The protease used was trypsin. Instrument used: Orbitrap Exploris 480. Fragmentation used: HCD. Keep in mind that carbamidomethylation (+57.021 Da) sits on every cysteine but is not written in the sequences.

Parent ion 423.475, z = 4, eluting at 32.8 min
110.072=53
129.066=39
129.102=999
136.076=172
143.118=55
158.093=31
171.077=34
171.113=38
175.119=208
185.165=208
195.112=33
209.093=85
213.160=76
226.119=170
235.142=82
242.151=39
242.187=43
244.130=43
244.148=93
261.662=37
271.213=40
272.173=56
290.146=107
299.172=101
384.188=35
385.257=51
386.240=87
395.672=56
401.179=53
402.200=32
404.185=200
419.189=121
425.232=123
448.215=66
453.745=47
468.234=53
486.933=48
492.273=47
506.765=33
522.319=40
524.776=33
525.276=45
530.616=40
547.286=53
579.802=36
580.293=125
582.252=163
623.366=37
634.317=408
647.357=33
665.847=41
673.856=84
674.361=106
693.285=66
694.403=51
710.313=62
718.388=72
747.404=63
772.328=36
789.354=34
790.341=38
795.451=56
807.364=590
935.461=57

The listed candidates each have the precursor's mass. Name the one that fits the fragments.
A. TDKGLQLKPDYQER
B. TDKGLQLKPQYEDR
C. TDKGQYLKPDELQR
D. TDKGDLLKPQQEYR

B
b and y ions matched: 11 for A, 14 for B, 5 for C and 5 for D.

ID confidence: 99%
Fragment annotation: 175.119 -> y1; 290.146 -> y2; 419.189 -> y3; 582.252 -> y4; 710.313 -> y5; 807.364 -> y6; 404.185 -> y6^2+; 935.461 -> y7; 468.234 -> y7^2+; 524.776 -> y8^2+; 673.856 -> y11^2+; 492.273 -> y12^3+; 530.616 -> y13^3+; 402.200 -> b4; 158.093 -> y1-NH3; 401.179 -> y3-H2O; 693.285 -> y5-NH3; 789.354 -> y6-H2O; 790.341 -> y6-NH3; 395.672 -> y6-NH3^2+; 579.802 -> y9-H2O^2+; 580.293 -> y9-NH3^2+; 384.188 -> b4-H2O; 299.172 -> int(GLQ); 136.076 -> immonium Y; 674.361 -> y11^2+ 13C